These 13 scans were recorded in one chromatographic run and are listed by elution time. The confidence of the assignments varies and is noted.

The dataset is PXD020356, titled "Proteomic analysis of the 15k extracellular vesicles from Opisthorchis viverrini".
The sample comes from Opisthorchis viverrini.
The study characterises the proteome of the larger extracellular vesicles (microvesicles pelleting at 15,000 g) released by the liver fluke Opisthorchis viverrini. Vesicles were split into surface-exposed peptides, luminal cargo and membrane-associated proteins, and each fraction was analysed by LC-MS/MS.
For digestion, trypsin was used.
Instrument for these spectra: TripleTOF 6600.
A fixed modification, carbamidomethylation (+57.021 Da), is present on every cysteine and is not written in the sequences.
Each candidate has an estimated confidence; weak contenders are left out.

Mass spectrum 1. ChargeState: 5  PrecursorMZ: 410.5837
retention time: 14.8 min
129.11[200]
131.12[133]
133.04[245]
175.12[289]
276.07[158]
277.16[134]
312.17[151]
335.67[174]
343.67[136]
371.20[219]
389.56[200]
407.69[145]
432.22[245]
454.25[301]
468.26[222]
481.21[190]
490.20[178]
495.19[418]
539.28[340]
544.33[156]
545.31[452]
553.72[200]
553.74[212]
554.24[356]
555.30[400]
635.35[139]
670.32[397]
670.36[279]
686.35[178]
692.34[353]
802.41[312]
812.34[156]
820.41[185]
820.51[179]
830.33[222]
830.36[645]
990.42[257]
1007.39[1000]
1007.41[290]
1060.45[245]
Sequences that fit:
- EHSHHSYEVLCDTAAHR (90%)
Residues the ladder does not order: E1-E8
Ion assignments: 175.12 is y1, 312.17 is y2, 454.25 is y4, 495.19 is b8-H2O++, 553.74 is b9++, 555.30 is y5, 670.32 is y6, 812.34 is y7-H2O, 830.36 is y7, 1007.39 is b8

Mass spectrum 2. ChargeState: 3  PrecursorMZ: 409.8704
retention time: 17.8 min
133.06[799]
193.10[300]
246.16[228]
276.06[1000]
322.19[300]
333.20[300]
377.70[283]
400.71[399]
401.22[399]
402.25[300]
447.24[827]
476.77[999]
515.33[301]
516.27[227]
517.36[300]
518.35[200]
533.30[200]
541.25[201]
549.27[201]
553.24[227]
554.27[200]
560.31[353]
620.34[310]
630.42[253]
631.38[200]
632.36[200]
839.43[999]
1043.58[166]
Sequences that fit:
- DCLAHALNTGR (65%)
Ion assignments: 276.06 is b2, 322.19 is LAH internal, 447.24 is y4, 476.77 is y9++, 560.31 is y5, 839.43 is y8

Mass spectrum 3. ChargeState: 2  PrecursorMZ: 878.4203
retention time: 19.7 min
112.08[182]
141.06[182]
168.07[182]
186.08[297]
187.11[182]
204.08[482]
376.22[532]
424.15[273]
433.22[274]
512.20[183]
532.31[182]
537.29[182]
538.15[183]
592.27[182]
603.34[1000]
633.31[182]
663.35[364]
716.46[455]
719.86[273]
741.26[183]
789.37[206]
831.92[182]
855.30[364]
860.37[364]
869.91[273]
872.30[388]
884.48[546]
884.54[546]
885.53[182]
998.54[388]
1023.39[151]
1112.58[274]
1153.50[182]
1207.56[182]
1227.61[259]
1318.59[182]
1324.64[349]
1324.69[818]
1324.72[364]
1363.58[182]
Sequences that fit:
- MADNPDNNPAIAGVTQK (90%)
Residues the ladder does not order: M1-D3, P5-I11, G13-V14, T15-K17
Ion assignments: 376.22 is y3, 532.31 is y5, 603.34 is y6, 719.86 is y14++, 741.26 is b7-NH3, 855.30 is b8-NH3, 869.91 is precursor-NH3++, 1023.39 is b10-NH3, 1153.50 is b11, 1324.69 is y13, 1363.58 is b14-NH3

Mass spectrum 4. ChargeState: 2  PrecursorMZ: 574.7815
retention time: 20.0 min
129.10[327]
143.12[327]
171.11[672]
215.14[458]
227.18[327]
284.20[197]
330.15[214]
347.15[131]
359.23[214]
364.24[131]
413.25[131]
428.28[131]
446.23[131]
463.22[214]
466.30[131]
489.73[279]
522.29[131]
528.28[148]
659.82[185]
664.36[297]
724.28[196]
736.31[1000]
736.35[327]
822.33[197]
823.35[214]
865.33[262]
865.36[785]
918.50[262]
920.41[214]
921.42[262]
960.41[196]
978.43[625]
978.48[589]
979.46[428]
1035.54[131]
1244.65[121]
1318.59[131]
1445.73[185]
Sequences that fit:
- AVLECLDSNK (70%)
Ion assignments: 129.10 is y1-H2O, 143.12 is a2, 171.11 is b2, 284.20 is b3, 413.25 is b4, 463.22 is y4, 489.73 is y8++, 865.36 is y7, 978.48 is y8

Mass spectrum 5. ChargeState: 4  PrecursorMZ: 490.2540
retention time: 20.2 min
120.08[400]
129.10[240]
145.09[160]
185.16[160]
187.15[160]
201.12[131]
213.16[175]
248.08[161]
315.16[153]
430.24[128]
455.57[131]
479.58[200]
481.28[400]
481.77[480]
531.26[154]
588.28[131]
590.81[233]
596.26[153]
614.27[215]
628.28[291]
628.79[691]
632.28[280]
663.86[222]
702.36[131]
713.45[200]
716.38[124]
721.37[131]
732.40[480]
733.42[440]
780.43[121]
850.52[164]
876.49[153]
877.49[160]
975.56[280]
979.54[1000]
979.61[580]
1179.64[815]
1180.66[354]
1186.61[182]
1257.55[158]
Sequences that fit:
- TAETQTFGFVGANRPPHK (40%)
Ion assignments: 120.08 is imm. F, 129.10 is y1-H2O, 145.09 is a2, 430.24 is y8-NH3++, 614.27 is b6-H2O, 632.28 is b6, 663.86 is y12++, 876.49 is y8, 877.49 is y8 13C, 975.56 is y9, 1179.64 is y11

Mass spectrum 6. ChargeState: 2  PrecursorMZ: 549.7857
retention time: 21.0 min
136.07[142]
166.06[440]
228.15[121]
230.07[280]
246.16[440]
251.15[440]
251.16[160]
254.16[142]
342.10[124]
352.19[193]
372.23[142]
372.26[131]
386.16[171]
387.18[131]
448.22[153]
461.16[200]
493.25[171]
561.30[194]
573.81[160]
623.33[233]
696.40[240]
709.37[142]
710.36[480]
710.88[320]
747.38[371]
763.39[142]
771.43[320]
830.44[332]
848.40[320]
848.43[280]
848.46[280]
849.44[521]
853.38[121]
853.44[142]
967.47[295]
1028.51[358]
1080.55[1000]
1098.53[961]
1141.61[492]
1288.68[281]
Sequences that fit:
- IHTWLSDAR (95%)
Residues the ladder does not order: S6-D7, A8-R9
Ion assignments: 228.15 is y2-H2O, 246.16 is y2, 251.15 is b2, 352.19 is b3, 448.22 is y4, 493.25 is y8++, 561.30 is y5, 747.38 is y6, 848.43 is y7, 967.47 is y8-H2O

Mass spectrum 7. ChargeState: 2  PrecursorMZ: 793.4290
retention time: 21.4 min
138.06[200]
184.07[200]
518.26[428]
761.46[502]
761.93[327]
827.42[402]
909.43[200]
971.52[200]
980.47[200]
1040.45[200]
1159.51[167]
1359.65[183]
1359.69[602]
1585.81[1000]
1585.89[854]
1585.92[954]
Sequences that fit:
- IISGM[Oxidation]IKPDLPEEK (90%)
Residues the ladder does not order: S3-M5, I6-K7, P8-D9, L10-K14
Ion assignments: 518.26 is b5, 827.42 is y7, 971.52 is b9, 1359.69 is y12

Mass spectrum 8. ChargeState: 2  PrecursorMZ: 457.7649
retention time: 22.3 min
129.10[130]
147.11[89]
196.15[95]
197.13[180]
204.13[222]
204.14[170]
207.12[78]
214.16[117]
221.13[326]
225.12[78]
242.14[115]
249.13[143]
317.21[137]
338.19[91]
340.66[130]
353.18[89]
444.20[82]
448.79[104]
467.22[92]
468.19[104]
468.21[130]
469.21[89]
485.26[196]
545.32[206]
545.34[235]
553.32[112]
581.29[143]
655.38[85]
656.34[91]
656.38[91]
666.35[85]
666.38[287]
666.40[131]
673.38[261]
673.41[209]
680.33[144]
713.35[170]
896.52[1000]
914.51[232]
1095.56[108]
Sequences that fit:
- QIQDILGK (95%)
Residues the ladder does not order: Q1-I2, D4-I5
Ion assignments: 147.11 is y1, 204.13 is y2, 225.12 is b2-NH3, 317.21 is y3, 353.18 is b3-NH3, 545.32 is y5, 656.34 is y6-NH3, 673.38 is y6, 914.51 is precursor

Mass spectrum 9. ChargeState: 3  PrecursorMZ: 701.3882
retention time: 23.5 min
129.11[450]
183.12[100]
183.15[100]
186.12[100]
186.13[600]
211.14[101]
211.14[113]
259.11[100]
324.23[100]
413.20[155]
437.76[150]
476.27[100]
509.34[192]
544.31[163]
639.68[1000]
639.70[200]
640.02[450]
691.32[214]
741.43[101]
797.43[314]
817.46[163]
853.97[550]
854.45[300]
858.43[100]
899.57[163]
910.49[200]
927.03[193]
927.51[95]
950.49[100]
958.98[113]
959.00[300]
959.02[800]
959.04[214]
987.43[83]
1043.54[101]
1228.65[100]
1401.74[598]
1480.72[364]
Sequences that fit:
- GKPIILVGTM[Oxidation]SDLREEVTK (90%)
Residues the ladder does not order: G1-K2, V7-D12, L13-E15, E16-K19
Ion assignments: 186.13 is b2, 437.76 is y7++, 476.27 is y4, 509.34 is b5, 853.97 is y15++, 910.49 is y16++, 950.49 is y17-NH3++, 959.02 is y17++, 1228.65 is b12, 1480.72 is y13

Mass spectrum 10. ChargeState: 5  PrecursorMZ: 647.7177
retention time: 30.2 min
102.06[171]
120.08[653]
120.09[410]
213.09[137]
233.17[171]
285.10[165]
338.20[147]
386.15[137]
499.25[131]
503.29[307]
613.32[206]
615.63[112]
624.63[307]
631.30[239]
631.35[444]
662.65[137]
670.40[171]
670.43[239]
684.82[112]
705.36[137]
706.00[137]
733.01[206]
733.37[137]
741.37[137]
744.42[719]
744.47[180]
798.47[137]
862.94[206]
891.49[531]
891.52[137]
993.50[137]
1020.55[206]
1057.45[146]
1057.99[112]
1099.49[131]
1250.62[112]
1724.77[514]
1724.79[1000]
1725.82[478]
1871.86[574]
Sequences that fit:
- M[Oxidation]HHIAGEHRDPALQDFIETEFLQEQVK (90%)
Residues the ladder does not order: M1-H2, H3-A12, L13-D15, E18-T19, E24-K27
Ion assignments: 102.06 is imm. E, 213.09 is DP internal, 285.10 is b2, 503.29 is y4, 613.32 is y5-H2O, 624.63 is b16+++, 631.35 is y5, 684.82 is b12++, 744.42 is y6, 891.49 is y7, 1020.55 is y8, 1099.49 is b19-NH3++, 1250.62 is y10, 1724.79 is b15, 1871.86 is b16

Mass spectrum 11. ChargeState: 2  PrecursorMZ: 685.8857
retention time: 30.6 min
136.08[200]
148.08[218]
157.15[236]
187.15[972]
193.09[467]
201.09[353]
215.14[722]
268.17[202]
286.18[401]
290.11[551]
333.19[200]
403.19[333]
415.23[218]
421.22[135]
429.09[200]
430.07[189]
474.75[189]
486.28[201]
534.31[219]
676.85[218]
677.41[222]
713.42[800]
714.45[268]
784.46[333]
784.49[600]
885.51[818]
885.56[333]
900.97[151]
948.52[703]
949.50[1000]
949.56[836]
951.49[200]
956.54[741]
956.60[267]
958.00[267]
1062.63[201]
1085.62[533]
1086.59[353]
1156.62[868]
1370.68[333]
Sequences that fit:
- TLAEATAPLGIWK (90%)
Residues the ladder does not order: T1-L2, A3-E4, A7-I11, W12-K13
Ion assignments: 215.14 is b2, 333.19 is y2, 784.46 is y7, 885.51 is y8, 956.54 is y9, 1156.62 is y11

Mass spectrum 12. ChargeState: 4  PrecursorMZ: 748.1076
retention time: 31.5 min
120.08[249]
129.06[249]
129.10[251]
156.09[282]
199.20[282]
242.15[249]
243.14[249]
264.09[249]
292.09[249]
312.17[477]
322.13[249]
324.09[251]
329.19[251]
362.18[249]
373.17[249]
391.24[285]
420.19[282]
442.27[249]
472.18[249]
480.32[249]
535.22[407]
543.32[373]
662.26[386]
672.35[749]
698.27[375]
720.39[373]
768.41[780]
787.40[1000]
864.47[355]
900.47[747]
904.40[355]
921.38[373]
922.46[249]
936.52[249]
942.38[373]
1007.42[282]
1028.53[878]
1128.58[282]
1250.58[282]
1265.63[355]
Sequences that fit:
- QQYCVQNPDSSM[Oxidation]PPTLVQLDETLGPR (90%)
Residues the ladder does not order: Q1-Y3, C4-N7, P8-M12, P13-V17, D20-E21, G24-R26
Ion assignments: 312.17 is y3-NH3, 329.19 is y3, 420.19 is b3, 442.27 is y4, 543.32 is y5, 662.26 is b5-NH3, 768.41 is y14++, 787.40 is y7, 900.47 is y8, 921.38 is b7, 1028.53 is y9

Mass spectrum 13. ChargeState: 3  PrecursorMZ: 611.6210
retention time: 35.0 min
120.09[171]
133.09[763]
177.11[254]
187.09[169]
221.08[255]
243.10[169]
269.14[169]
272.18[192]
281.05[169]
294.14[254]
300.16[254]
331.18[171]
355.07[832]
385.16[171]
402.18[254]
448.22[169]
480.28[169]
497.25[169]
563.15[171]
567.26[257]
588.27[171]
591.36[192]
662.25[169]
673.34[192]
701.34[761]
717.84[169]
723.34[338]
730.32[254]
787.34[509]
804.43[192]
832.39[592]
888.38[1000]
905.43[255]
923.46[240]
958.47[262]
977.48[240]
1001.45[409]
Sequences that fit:
- LWQCIMLTGSYWM[Oxidation]K (90%)
Residues the ladder does not order: L1-C4, S10-K14
Ion assignments: 272.18 is a2, 402.18 is QCI internal, 588.27 is b4, 701.34 is b5, 723.34 is y6-CH4SO, 730.32 is y5, 787.34 is y6, 832.39 is b6, 888.38 is y7